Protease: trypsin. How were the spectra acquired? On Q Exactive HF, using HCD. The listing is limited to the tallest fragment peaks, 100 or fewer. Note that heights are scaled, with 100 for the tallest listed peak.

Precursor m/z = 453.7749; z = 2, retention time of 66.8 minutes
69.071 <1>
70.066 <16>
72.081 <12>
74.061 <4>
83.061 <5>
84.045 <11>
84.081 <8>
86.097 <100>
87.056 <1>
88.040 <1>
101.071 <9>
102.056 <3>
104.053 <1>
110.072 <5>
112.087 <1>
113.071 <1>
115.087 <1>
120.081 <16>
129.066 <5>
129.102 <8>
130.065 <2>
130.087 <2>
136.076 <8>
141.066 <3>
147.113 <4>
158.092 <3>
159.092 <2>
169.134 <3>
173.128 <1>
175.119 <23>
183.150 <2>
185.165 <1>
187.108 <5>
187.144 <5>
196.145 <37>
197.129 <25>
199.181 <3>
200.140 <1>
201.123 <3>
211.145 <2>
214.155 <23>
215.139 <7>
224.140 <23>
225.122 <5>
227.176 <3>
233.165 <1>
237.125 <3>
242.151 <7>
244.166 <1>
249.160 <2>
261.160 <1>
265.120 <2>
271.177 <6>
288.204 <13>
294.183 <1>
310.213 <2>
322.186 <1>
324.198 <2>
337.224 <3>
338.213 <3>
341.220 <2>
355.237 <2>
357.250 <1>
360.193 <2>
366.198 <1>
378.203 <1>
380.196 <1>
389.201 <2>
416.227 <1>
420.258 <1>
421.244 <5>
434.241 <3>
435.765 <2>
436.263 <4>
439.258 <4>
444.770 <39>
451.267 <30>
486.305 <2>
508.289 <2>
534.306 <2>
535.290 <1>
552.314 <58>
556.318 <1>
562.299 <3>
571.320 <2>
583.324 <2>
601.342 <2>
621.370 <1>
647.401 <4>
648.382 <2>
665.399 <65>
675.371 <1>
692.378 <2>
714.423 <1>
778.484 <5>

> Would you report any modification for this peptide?
No reportable modification.

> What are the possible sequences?
QLLTYIR (high)

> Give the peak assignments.
* 74.061 = imm. T
* 84.045 = imm. Q-NH3
* 86.097 = imm. L/I
* 101.071 = a1
* 112.087 = imm. R-NH3
* 136.076 = imm. Y
* 158.092 = y1-NH3
* 175.119 = y1
* 187.144 = LT-CO internal
* 197.129 = LT-H2O internal
* 199.181 = LL-CO internal
* 214.155 = a2
* 215.139 = LT internal
* 224.140 = b2-H2O
* 225.122 = b2-NH3
* 227.176 = LL internal
* 237.125 = TY-CO internal
* 242.151 = b2
* 265.120 = TY internal
* 271.177 = y2-NH3
* 288.204 = y2
* 324.198 = y5-H2O 2+
* 337.224 = b3-H2O
* 355.237 = b3
* 360.193 = LTY-H2O internal
* 378.203 = LTY internal
* 434.241 = y3-NH3
* 439.258 = b4-NH3
* 444.770 = prec-H2O 2+
* 451.267 = y3
* 534.306 = y4-H2O
* 535.290 = y4-NH3
* 552.314 = y4
* 665.399 = y5
* 714.423 = b6-H2O
* 778.484 = y6

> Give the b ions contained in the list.
b2 and b3.